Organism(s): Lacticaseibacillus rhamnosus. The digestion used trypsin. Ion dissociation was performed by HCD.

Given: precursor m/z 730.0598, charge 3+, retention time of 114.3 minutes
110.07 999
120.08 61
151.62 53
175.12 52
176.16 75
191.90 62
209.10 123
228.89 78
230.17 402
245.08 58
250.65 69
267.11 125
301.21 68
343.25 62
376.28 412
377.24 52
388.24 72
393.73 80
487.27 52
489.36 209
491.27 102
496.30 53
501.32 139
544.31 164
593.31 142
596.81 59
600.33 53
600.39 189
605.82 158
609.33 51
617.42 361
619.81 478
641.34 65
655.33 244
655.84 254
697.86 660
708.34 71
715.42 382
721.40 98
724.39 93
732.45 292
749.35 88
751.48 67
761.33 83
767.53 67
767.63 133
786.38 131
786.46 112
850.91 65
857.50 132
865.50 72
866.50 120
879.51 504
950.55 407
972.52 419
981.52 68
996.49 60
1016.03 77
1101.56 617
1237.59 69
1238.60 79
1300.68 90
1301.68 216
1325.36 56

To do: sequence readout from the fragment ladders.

A precursor at m/z 730.0598 with charge 3+ means a neutral mass of 2187.158 Da.

For the y series, read from the C-terminus and start from water plus a proton (19.018):
y1 376.28: +357.26 = K(+229.16)
y2 489.36: +113.08 = L/I
y3 617.42: +128.06 = Q
y4 732.45: +115.03 = D
y5 879.51: +147.06 = F
y6 950.55: +71.04 = A
End of the y ladder to MH+: 1237.61 = an unassigned stretch

For the b series, read from the N-terminus and start from a proton (1.007):
b1 301.21: +300.20 = A with the terminal +229.16
b2 388.24: +87.03 = S
b3 501.32: +113.08 = L/I
b4 600.39: +99.07 = V
b5 715.42: +115.03 = D
b6 786.46: +71.04 = A
b7 857.50: +71.04 = A
b8 972.52: +115.02 = D
b9 1101.56: +129.04 = E

b 1101.56 plus y 950.55 differs from the neutral mass plus two protons by 137.06 = H

Match = (+229.16)-ASIVDAADEHAFDQLK(+229.16), mass (calc.) = 2187.158 Da. These steps cannot tell L from I.

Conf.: 0.99
Interpreted peaks:
Imm-H 110.07
Imm-F 120.08
internal HA 209.10
cleaved tag 230.17
internal DE 245.08
internal EH 267.11
b1+ 301.21
y1+ 376.28
b2+ 388.24
y2+ 489.36
b3+ 501.32
y7++ 544.31
b4+ 600.39
y3+ 617.42
b10++ 619.81
b11++ 655.33
b11++ isotope 655.84
b5+ 715.42
p-NH3+++ 724.39
y4+ 732.45
b13++ 786.38
b6+ 786.46
b7+ 857.50
y5+ 879.51
y6+ 950.55
b8+ 972.52
b9+ 1101.56